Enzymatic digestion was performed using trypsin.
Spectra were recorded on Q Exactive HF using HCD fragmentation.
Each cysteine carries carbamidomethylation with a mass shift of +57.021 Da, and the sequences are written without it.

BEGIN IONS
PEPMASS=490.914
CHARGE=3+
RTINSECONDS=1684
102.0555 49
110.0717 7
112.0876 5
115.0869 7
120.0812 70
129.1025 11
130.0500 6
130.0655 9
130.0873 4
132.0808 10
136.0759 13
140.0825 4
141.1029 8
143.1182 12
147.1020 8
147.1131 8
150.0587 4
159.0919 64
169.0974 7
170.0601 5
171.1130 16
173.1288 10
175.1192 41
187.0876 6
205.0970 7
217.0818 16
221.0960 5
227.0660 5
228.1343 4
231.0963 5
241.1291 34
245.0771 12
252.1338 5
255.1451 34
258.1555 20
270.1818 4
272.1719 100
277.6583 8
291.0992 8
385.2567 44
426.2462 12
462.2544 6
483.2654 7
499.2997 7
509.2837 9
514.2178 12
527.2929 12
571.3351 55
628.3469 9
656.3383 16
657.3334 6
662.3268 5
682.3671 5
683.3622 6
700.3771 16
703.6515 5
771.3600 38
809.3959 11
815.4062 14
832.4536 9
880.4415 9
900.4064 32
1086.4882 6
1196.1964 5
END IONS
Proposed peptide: TRPATEDEWIPR (confidence 99%)
Mods: none; Formula: C64H99N19O21; Explained intensity: 68%; Peptide ends: one end was not made by the enzyme; Stretches of unproven order: T1-R2, P3-A4
Fragment ions:
102.0555: imm(E)
112.0876: imm(R-NH3)
141.1029: PA-CO internal
159.0919: imm(W)
169.0974: PA internal
175.1192: y1
217.0818: ED-CO internal
227.0660: ED-H2O internal
231.0963: TE internal
241.1291: b2-NH3
245.0771: ED internal
255.1451: y2-NH3
258.1555: b2
272.1719: y2
277.6583: y4-NH3²⁺
385.2567: y3
426.2462: b4
499.2997: a5
509.2837: b5-H2O
514.2178: PATED internal
527.2929: b5
571.3351: y4
656.3383: b6
682.3671: y5-H2O
700.3771: y5
771.3600: b7
815.4062: y6
900.4064: b8
1086.4882: b9